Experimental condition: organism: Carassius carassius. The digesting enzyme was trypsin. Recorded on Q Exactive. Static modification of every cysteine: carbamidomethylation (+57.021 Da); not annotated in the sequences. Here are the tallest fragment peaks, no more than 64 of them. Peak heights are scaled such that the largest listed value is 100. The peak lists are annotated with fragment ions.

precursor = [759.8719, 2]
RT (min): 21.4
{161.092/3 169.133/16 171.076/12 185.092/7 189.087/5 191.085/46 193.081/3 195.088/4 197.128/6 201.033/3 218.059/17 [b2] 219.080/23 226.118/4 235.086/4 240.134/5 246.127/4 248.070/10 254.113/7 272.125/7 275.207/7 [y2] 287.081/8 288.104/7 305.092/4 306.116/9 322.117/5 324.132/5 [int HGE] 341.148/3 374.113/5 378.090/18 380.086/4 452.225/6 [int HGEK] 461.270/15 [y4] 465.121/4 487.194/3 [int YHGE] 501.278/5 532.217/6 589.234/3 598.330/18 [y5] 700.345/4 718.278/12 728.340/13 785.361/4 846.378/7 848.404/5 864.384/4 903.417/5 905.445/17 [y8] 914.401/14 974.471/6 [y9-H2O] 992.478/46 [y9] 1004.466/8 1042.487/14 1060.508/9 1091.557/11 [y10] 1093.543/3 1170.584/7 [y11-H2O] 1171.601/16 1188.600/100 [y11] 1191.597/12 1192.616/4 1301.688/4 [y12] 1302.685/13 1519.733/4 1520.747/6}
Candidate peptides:
  GCLPVSGSYHGEKK (firm, 99%)
Modifications: only the fixed ones | Elemental formula: C65H103N19O21S | Calculated monoisotopic mass: 1517.7297 Da | Bond coverage: 8 of 13 | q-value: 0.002 | Neutral mass: 1517.729 Da | Termini: one end was not made by the enzyme